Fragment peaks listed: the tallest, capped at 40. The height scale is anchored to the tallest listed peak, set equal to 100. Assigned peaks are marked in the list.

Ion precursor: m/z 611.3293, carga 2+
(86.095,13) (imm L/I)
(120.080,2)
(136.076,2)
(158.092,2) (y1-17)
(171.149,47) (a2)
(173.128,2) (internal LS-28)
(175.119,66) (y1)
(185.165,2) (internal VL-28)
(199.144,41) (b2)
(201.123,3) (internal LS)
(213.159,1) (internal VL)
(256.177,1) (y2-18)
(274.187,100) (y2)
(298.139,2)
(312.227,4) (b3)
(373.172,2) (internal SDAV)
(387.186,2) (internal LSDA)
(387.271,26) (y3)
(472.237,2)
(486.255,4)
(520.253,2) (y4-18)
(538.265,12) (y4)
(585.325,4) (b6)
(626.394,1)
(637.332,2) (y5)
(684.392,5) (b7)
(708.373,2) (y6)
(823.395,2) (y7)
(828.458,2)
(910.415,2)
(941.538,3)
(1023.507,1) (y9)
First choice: VVLSDAVC[Trioxidation]LVR - good
Chemical formula: C51H92N14O18S
Precursor error: +0.5 ppm
Intensity explained: 95%
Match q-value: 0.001
Taxon: Sordaria macrospora
Precursor neutral mass: 1220.644 Da
Order taken from the database: none

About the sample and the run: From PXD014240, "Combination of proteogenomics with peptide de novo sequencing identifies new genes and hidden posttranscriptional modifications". The sample was prepared from Sordaria macrospora. Conditions of this sample: strain: R19027 (wild type); genotype: wild type; genome: PRJNA391581; material: mycelium; time: 7 days; medium: BMM liquid medium; method: trypsin digestion, pH 8. The protein sample was treated with trypsin for digestion.